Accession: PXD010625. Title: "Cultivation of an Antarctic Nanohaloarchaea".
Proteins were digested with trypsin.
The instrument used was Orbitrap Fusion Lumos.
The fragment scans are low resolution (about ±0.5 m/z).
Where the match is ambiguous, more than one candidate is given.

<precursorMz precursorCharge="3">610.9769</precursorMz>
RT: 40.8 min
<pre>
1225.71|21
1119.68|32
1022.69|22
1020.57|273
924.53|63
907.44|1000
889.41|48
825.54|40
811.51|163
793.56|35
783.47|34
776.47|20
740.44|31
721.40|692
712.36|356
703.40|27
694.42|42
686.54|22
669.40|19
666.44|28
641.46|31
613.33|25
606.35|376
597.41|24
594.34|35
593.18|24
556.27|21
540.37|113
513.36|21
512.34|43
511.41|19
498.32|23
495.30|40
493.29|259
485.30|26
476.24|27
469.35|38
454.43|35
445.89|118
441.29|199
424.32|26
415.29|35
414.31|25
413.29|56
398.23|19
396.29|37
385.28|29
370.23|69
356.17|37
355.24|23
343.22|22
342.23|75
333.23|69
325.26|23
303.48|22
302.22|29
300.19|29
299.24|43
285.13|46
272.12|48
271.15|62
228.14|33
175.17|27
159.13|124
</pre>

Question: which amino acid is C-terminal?
R = arginine.

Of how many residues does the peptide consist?
Peptide length = 18 residues.

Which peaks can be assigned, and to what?
907.44: y7; 721.40: y6; 606.35: y5; 712.36: b9; 1020.57: y8; 493.29: y4; 441.29: b6; 811.51: b10; 159.13: W immonium; 540.37: b7; 342.23: a5; 370.23: b5; 333.23: y3; 924.53: b11; 413.29: a6; 889.41: y7-H2O; 299.24: b4; 512.34: a7; 694.42: b9-H2O; 1119.68: y9; 476.24: y4-NH3; 703.40: y6-H2O; 175.17: y1; 613.33: b13 2+; 597.41: b8; 1225.71: b13

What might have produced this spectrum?
VGAAAAVGDVLWDLC(cam)SAR, probability 0.99

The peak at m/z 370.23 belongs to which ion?
The ion observed at m/z 370.23 is b5. It represents the first 5 residues (VGAAA), charge 1+.